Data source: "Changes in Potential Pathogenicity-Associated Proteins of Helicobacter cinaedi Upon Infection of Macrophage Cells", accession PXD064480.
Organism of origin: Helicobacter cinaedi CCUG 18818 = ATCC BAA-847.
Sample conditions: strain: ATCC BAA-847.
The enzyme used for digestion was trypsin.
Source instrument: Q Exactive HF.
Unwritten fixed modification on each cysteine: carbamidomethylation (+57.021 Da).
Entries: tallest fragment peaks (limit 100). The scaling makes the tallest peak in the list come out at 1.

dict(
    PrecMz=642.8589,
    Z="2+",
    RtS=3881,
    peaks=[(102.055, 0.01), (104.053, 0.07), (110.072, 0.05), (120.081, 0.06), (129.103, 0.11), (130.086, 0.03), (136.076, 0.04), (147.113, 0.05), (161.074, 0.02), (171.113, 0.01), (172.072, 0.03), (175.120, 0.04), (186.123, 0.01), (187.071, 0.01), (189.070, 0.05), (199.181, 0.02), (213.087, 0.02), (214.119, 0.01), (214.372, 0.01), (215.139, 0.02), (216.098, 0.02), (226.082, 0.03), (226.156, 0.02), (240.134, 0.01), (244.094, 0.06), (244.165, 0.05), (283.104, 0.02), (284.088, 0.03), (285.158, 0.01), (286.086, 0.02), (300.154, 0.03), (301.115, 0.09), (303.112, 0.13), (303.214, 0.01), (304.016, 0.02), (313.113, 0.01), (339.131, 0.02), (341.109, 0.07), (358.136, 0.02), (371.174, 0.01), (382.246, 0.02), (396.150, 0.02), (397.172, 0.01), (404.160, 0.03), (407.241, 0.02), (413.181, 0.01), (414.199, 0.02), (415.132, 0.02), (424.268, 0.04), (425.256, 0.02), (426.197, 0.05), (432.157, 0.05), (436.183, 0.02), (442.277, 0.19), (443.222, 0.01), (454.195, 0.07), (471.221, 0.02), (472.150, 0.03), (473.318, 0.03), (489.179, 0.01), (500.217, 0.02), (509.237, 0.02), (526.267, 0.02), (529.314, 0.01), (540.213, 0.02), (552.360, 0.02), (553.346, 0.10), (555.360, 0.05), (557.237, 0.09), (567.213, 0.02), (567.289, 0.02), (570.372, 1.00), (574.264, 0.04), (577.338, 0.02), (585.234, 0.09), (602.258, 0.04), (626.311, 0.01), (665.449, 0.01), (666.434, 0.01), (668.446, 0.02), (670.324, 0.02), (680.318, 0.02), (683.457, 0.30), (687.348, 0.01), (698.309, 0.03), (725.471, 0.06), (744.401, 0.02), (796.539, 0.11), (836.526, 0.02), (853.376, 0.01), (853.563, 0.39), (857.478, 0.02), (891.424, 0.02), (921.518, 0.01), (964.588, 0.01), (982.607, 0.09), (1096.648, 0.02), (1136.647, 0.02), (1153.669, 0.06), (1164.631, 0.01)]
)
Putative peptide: MGNEGLIPGLRK, very high
Molecular formula: C55H97N17O16S | Intensity explained: 68% | Cleavages seen: 10 of 11 | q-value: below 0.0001 | Observed mass: 1283.703 Da | Order taken from the database: G9-L10
Fragment matches: 570.372 y5 | 853.563 y8 | 683.457 y6 | 303.112 b3 | 796.539 y7 | 129.103 y1-H2O | 553.346 y5-NH3 | 585.234 b6-NH3 | 982.607 y9 | 301.115 internal GNE | 104.053 imm(M) | 1153.669 y11 | 244.094 internal NE | 189.070 b2 | 147.113 y1 | 432.157 b4 | 424.268 internal PGLR | 602.258 b6 | 574.264 a6 | 226.082 internal NE-H2O | 473.318 y4 | 172.072 internal GN | 404.160 a4 | 130.086 y1-NH3 | 472.150 b5-NH3 | 300.154 internal EGL | 283.104 internal GNE-H2O | 216.098 internal NE-CO | 414.199 internal NEGL | 1096.648 y10 | 358.136 internal GNEG | 415.132 b4-NH3 | 577.338 y11 2+ | 161.074 a2 | 286.086 b3-NH3 | 1136.647 y11-NH3 | 303.214 y2 | 666.434 y6-NH3 | 964.588 y9-H2O | 489.179 b5 | 102.055 imm(E) | 171.113 internal GL | 187.071 internal EG